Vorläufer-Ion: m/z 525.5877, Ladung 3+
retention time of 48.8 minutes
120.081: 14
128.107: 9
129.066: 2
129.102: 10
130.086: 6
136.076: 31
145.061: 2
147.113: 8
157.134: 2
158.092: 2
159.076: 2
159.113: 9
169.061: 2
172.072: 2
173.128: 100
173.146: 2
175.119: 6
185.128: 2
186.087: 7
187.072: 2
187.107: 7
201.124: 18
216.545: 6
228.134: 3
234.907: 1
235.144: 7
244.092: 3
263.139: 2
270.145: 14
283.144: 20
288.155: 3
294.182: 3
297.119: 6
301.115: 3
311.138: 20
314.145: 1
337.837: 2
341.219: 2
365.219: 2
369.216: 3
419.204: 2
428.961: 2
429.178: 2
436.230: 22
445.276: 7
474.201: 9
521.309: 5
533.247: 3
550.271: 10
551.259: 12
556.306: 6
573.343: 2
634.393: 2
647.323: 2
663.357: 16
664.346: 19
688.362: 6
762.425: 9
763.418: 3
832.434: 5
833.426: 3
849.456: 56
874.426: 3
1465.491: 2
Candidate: YFYVQGEDQGQLK
P(correct): 99%
Modifications: none
Formula: C72H103N17O23
Calculated monoisotopic mass: 1573.7413 Da
Error: -0.0 ppm
Matched intensity: 26%
Backbone bonds with an ion: 6 of 12
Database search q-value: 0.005
Observed mass: 1573.741 Da
Residues the ladder does not order: Y1-F2, V4-Q5, G6-E7, D8-Q9, G10-L12
Peak identities:
* 120.081 = imm F
* 129.102 = y1-H2O
* 130.086 = y1-NH3
* 136.076 = imm Y
* 147.113 = y1
* 283.144 = a2
* 301.115 = internal DQG
* 311.138 = b2
* 314.145 = internal QGQ
* 445.276 = y4
* 474.201 = b3
* 556.306 = y5-NH3
* 688.362 = y6
* 874.426 = y8

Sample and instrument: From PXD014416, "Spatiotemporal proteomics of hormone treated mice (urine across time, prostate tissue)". Organism of origin: Mus musculus. Protease: trypsin. Fragmentation by HCD; spectra measured on Q Exactive.